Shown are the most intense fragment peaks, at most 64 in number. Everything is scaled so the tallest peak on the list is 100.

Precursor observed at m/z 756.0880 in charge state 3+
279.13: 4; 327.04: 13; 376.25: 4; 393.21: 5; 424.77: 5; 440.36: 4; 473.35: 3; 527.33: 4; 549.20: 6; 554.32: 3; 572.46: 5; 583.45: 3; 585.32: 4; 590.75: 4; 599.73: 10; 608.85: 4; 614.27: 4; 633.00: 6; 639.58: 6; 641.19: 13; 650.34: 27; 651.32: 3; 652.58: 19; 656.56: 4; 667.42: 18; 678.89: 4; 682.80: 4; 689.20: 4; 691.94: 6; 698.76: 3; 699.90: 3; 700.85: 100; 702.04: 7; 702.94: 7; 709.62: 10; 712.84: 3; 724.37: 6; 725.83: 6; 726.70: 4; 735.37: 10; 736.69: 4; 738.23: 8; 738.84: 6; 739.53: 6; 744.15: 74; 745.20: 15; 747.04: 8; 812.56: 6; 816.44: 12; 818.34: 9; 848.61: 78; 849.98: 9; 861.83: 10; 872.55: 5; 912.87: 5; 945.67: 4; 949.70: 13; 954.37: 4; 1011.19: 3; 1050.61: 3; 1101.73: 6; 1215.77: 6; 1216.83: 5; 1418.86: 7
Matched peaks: 652.58 y6; 327.04 y6²⁺; 848.61 y8; 949.70 y9; 1050.61 y10; 818.34 y16²⁺; 861.83 y17²⁺; 816.44 b6; 608.85 b10²⁺; 1418.86 b12; 1011.19 b18²⁺; 440.36 y4-H2O; 527.33 b3-H2O; 650.34 b11-H2O²⁺; 700.85 b12-H2O²⁺
Proposed sequence: (+229.16)-GEESLAPTTTTTPVPPVIAR (prob. 0.90)
Mods: a TMT 6/10/11-plex tag on the N-terminus | Elemental formula: C97[13C]4H169N24[15N]O33 | Explained intensity: 46% | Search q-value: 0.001 | Protein match: Uncharacterized protein (PAPYR_9259, A0ABQ8UEF6) | Protein positions: 202-221 | Taxon: Paratrimastix pyriformis | Order taken from the database: G1-E3, L5-A6, P7-T10, P13-V14, P15-I18, A19-R20

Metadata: Organism: Paratrimastix pyriformis. Sample conditions: material: cells; tmt channels: differential centrifugation subcellular fractions (LOPIT). Protein digestion was performed with trypsin. Run on Orbitrap Fusion, fragmented with CID. Low-resolution MS/MS; allow 0.5 m/z on fragment masses.